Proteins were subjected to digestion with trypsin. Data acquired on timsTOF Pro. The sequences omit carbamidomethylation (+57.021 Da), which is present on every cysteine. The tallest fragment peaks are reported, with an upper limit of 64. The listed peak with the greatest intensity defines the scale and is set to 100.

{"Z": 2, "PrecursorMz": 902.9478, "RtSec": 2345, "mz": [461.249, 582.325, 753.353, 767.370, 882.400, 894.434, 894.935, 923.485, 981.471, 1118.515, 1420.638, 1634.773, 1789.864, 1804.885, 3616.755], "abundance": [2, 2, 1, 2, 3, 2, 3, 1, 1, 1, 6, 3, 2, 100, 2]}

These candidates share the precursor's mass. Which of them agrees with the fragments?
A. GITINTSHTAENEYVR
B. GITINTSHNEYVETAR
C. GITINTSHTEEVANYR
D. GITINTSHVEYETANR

Answer: D
Ion types: b and y; matched: 5 for A, 5 for B, 5 for C and 9 for D.

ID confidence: 99%
Marked peaks: y4 (461.25) | b6-H2O (582.33) | y6 (753.35) | y13^2 (767.37) | y7 (882.40) | precursor-NH3^2 (894.43) | precursor-NH3^2 isotope (894.94) | b9 (923.49) | y8 (981.47) | y9 (1118.52) | y12 (1420.64) | y14 (1634.77) | precursor (1804.89)